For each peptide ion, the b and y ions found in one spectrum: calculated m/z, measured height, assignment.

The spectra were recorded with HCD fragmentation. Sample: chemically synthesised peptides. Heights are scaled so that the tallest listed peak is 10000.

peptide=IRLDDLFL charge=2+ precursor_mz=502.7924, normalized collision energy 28
[132.102, 3000] = y1
[279.170, 2100] = y2
[307.169, 100] = b5++
[363.711, 100] = b6++
[498.303, 300] = b4
[613.330, 3899] = b5
[726.414, 10000] = b6
[873.483, 5298] = b7

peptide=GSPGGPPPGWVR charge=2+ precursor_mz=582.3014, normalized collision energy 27
[299.135, 200] = b4
[356.156, 400] = b5
[356.200, 100] = y6++
[404.727, 1400] = y7++
[433.238, 200] = y8++
[510.275, 10000] = y10++
[553.791, 200] = y11++
[614.341, 300] = y5
[711.394, 700] = y6
[808.446, 1400] = y7
[865.468, 600] = y8
[922.489, 800] = y9
[1019.542, 100] = y10

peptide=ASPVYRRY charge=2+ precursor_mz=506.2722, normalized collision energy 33
[159.076, 4321] = b2
[182.081, 2469] = y1
[256.129, 494] = b3
[329.177, 494] = y4++
[338.182, 1605] = y2
[355.198, 370] = b4
[415.735, 4692] = b7++
[427.238, 10000] = y6++
[470.754, 3579] = y7++
[494.283, 864] = y3

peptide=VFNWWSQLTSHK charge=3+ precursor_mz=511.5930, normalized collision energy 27
[147.113, 600] = y1
[247.144, 2800] = b2
[284.172, 600] = y2
[293.171, 200] = y5++
[357.201, 200] = y6++
[361.187, 1100] = b3
[371.204, 1300] = y3
[400.717, 600] = y7++
[472.251, 2800] = y4
[493.756, 1700] = y8++
[547.266, 400] = b4
[585.336, 2500] = y5
[586.796, 3701] = y9++
[643.817, 10000] = y10++
[713.394, 1400] = y6
[717.352, 7300] = y11++
[733.346, 200] = b5
[800.426, 5601] = y7
[820.378, 100] = b6
[986.505, 5698] = y8
[1172.585, 500] = y9